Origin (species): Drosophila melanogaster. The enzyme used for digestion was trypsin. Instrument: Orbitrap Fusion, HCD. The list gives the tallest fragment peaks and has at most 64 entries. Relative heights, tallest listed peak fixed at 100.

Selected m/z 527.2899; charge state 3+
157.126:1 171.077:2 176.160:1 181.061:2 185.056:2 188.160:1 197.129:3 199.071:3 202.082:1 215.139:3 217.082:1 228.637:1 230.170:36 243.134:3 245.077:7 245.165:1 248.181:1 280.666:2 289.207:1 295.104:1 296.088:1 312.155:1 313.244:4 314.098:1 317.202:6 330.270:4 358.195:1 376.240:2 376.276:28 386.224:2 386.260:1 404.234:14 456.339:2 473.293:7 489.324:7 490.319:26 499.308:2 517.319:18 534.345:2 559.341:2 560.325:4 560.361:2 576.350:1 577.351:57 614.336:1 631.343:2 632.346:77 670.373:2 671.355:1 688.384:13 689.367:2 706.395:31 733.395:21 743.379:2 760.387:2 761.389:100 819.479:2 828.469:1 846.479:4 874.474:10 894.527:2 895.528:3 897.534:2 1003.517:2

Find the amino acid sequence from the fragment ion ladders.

The neutral mass calculated from the precursor m/z 527.2899 and charge 3+ is 1578.848 Da.

y series read C-terminus first; origin at water plus a proton (19.018):
y1 376.276: +357.258 = K(+229.16)
y2 490.319: +114.043 = N
y3 577.351: +87.032 = S
y4 706.395: +129.044 = E
y5 819.479: +113.084 = L/I
Last y -> MH+ (whole peptide): 760.38 = unidentified residues

b series from the N-terminal end, starting value H+ (1.007):
b1 317.202: +316.195 = S with the terminal +229.16
b2 404.234: +87.032 = S
b3 517.319: +113.085 = L/I
b4 632.346: +115.027 = D
b5 761.389: +129.043 = E
b6 874.474: +113.085 = L/I
b7 1003.517: +129.043 = E
End of the b ladder to MH+ - H2O: 558.33 = unidentified residues

It matches (+229.16)-SSIDEIESNK(+229.16), which is 1578.851 Da by calculation. Note that the steps do not separate L from I.

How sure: 99%
Explained peaks: 199.071 internal ES-18, 202.082 internal SN, 215.139 internal EI-28, 217.082 internal ES, 230.170 intact tag, 243.134 internal EI, 245.077 internal DE, 280.666 y(3)-17^2+, 289.207 a(1), 317.202 b(1), 376.240 a(2), 376.276 y(1), 386.224 b(2)-18, 404.234 b(2), 473.293 y(2)-17, 489.324 a(3), 490.319 y(2), 499.308 b(3)-18, 517.319 b(3), 559.341 y(3)-18, 560.325 y(3)-17, 577.351 y(3), 614.336 b(4)-18, 632.346 b(4), 688.384 y(4)-18, 689.367 y(4)-17, 706.395 y(4), 733.395 a(5), 743.379 b(5)-18, 761.389 b(5), 819.479 y(5), 846.479 a(6), 874.474 b(6), 1003.517 b(7)